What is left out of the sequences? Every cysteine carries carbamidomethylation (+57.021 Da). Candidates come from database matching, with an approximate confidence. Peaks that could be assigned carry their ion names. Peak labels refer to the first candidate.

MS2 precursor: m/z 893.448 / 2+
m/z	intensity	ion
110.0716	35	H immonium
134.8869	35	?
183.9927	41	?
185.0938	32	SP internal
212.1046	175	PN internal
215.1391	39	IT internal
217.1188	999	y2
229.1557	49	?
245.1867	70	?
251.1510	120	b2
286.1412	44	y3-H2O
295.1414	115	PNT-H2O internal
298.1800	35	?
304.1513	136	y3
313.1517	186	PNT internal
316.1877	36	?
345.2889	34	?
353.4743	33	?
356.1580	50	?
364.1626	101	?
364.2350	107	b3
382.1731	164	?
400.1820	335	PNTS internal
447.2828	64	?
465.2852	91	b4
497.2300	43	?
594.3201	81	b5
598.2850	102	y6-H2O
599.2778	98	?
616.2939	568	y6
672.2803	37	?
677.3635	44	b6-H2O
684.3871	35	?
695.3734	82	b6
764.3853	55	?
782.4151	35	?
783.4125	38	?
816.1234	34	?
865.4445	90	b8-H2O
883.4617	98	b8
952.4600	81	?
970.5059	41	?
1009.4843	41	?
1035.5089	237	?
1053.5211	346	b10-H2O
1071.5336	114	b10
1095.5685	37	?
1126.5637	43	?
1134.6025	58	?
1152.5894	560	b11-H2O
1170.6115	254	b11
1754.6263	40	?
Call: IHITETSTSTVPNTSPT
Assignment confidence: 99%
Chemical formula: C75H124N20O30
Backbone bonds with an ion: 10 of 16
Species: Danio rerio
Order taken from the database: I1-H2, S7-T8, S9-T10, P12-T14, P16-T17

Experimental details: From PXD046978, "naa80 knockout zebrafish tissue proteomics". The analysed material came from Danio rerio. The proteins underwent trypsin digestion. Spectra were recorded on Orbitrap Exploris 480 using HCD fragmentation.